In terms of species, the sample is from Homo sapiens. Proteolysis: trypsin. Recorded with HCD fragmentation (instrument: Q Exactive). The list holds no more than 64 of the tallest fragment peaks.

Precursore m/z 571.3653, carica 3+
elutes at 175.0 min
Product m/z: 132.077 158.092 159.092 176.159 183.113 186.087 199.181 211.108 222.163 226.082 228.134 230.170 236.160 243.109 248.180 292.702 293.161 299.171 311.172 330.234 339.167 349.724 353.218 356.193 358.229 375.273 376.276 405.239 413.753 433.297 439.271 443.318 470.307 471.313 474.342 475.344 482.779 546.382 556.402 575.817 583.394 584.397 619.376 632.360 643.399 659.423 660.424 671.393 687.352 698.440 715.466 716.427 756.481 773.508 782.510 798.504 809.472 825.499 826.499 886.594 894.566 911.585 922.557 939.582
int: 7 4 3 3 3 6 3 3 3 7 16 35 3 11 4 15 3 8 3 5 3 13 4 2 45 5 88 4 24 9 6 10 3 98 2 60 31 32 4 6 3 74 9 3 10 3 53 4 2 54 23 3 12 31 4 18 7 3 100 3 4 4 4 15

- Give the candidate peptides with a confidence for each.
  [TMT6plex]-QLLNQILNAVK[TMT6plex]
P(correct): 99%

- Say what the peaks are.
  826.499 is b5 | 471.313 is b2 | 376.276 is y1 | 584.397 is b3 | 475.344 is y2 | 698.440 is b4 | 660.424 is y4 | 358.229 is b1 | 230.170 is intact tag | 546.382 is y3 | 773.508 is y5 | 798.504 is a5 | 228.134 is int LN | 939.582 is b6 | 756.481 is y5-17 | 243.109 is int NQ | 643.399 is y4-17 | 443.318 is a2 | 299.171 is int LNA | 809.472 is b5-17 | 186.087 is int NA | 330.234 is a1 | 556.402 is a3 | 911.585 is a6 | 158.092 is int NA-28 | 922.557 is b6-17 | 886.594 is y6 | 356.193 is int LNQ

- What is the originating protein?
  Brefeldin A-inhibited guanine nucleotide-exchange protein 3 (ARFGEF3, Q5TH69), residues 92 to 102.

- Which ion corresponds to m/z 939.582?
  At m/z 939.582 the ion is b6, which denotes the first 6 residues (QLLNQI), charge 1+.

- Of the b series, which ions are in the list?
  b1, b2, b3, b4, b5 and b6.

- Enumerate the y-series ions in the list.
  y1, y2, y3, y4, y5 and y6.